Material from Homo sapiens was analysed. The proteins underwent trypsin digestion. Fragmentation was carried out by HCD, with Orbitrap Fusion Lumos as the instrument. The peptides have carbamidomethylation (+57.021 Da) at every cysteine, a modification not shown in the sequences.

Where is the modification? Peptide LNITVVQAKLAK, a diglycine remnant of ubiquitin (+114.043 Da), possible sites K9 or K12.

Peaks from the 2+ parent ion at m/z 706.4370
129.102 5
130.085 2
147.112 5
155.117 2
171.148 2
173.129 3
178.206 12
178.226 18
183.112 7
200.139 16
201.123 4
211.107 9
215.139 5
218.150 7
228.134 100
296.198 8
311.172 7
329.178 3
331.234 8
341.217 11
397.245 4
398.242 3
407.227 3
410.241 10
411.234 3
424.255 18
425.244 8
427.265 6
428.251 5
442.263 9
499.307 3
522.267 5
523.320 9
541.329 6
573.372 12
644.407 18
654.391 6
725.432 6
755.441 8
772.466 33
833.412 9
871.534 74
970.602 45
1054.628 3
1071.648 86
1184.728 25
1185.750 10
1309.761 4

y1 at 147.112, y2 at 218.150 and y3 at 331.234: consistent with K9, not with K12. The modification sits at K9, so the peptide is LNITVVQAK[+114.0429]LAK.

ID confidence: secure
What each peak is: y1 = 147.112; y2 = 218.150; y3 = 331.234; y4 = 573.372; y5 = 644.407; y6 = 772.466; y7 = 871.534; y8 = 970.602; y9 = 1071.648; y10 = 1184.728; b2 = 228.134; b3 = 341.217; b4 = 442.263; b5 = 541.329; y1-H2O = 129.102; y1-NH3 = 130.085; y2-NH3 = 201.123; y6-NH3 = 755.441; y9-NH3 = 1054.628; b2-NH3 = 211.107; b4-H2O = 424.255; b5-H2O = 523.320; a2 = 200.139; int(IT) = 215.139; int(VVQA) = 398.242; int(AK[+114.0429]L) = 427.265; int(NITV) = 428.251